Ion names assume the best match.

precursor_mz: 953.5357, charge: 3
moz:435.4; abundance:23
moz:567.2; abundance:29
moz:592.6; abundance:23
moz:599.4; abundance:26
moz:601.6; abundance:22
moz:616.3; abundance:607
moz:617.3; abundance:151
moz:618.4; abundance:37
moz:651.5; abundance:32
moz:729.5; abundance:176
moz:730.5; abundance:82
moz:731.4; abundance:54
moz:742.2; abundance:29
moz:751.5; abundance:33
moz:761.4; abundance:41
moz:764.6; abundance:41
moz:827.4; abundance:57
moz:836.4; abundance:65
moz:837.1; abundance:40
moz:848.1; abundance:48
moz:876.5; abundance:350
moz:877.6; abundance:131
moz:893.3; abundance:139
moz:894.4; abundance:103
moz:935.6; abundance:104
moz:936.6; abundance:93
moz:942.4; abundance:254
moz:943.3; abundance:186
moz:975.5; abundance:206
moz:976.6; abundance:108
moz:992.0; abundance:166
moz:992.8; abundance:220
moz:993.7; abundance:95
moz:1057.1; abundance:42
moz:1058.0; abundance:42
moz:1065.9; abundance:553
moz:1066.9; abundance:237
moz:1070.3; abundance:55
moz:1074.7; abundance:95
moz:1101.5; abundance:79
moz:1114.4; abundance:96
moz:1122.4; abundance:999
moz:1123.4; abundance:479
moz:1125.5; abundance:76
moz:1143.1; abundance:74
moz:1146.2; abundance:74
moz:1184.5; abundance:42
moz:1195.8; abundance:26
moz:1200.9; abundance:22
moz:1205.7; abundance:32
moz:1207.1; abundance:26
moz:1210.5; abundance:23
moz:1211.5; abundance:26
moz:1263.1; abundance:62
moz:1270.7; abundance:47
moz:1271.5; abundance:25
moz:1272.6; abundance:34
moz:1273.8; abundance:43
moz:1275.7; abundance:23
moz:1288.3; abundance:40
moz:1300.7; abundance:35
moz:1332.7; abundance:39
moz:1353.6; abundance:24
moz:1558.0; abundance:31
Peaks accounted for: 616.3: y(5); 729.5: y(6); 876.5: y(7); 975.5: y(8); 1074.7: y(9); 1332.7: b(12); 893.3: b(16)++; 942.4: b(17)++; 992.0: b(18)++; 1065.9: b(19)++; 1122.4: b(20)++; 599.4: y(5)-NH3; 617.3: y(5) isotope; 730.5: y(6) isotope; 877.6: y(7) isotope; 976.6: y(8) isotope
Peptide call: K(carb)AQLVVIAHDVDPIELVVFLPALC(cam)R - unlikely, 20% or (carb)-KAQLVVIAHDVDPIELVVFLPALC(cam)R - unlikely, 10%
Neutral mass: 2857.585 Da

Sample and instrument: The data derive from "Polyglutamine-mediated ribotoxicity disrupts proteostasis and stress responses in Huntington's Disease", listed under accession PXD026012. Species in the dataset: Homo sapiens and Mus musculus. The sample: method: CID, ion trap MS/MS peak list (MaxQuant). Proteins were cut into peptides with trypsin. Expect fragment mass errors of up to 0.5 m/z.